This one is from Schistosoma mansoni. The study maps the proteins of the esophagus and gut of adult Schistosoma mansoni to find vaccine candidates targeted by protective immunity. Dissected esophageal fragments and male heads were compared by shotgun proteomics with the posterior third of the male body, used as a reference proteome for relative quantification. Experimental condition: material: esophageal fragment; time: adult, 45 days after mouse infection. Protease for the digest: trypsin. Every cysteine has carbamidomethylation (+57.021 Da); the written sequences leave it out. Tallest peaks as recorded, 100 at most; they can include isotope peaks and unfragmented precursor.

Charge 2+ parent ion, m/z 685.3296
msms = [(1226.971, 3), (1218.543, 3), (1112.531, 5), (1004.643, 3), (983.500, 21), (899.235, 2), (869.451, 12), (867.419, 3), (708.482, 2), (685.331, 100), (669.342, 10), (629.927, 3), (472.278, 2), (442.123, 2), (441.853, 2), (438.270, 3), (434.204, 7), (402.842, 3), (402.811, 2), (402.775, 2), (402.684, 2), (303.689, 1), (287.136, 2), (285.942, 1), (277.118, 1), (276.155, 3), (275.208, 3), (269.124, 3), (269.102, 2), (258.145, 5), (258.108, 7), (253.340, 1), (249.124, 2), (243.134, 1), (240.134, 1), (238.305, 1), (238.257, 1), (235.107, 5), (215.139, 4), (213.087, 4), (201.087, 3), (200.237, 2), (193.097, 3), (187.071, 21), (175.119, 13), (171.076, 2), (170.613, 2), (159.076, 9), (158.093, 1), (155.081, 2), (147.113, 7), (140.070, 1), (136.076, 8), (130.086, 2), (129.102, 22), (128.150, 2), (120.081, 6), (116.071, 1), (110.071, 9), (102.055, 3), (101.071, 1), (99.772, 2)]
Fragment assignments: 147.113 y(1), 275.208 y(2), 438.270 y(3), 669.342 y(5), 869.451 y(7), 983.500 y(8), 1112.531 y(9), 187.071 b(2), 258.108 b(3), 129.102 y(1)-H2O, 130.086 y(1)-NH3, 159.076 a(2), 201.087 int(AE), 235.107 int(AY), 102.055 Imm-E, 136.076 Imm-Y
Peptide: DAAENSLCAYKK
Chance of being right: 90%
Monoisotopic mass: 1368.6344 Da; Share of listed intensity explained: 38%; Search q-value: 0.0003; Source protein: 14-3-3 epsilon 2 (Q95W36); Residues: 144-155; Taxon: Schistosoma mansoni; Measured neutral mass: 1368.645 Da; Residues whose order the peaks leave open: D1-A2, S6-L7, C8-A9